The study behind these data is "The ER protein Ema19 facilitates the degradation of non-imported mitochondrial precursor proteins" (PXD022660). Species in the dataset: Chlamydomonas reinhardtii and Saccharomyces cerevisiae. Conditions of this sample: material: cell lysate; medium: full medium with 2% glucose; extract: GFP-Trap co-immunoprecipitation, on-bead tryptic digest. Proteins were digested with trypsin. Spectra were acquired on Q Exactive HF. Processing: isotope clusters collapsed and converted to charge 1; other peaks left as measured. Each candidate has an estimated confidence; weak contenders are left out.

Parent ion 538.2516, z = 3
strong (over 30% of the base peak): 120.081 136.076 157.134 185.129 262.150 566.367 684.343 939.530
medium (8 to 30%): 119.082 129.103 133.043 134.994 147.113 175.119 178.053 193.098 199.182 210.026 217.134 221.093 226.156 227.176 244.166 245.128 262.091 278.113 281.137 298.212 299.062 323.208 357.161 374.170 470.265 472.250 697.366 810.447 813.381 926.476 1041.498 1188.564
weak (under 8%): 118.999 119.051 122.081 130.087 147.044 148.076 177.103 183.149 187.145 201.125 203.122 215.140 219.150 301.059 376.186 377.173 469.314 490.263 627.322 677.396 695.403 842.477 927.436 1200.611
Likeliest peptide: YGGFFDLEGHIDSR (prob. 99%)
Modifications: none | Calculated monoisotopic mass: 1611.7318 Da | Precursor mass error: +0.7 ppm | Matched intensity: 36% | Backbone bonds with an ion: 12 of 13 | Protein match: Carnitine O-acetyltransferase YAT2 (YAT2, P40017)
Ions assigned: imm F at 120.08; imm Y at 136.08; y1 at 175.12; a2 at 193.10; b2 at 221.09; y2-NH3 at 245.13; y2 at 262.15; b3 at 278.11; int(FDL) at 376.19; y3 at 377.17; y4-H2O at 472.25; y4 at 490.26; y5 at 627.32; y6 at 684.34; y7 at 813.38; y8 at 926.48; y9 at 1041.50; y10 at 1188.56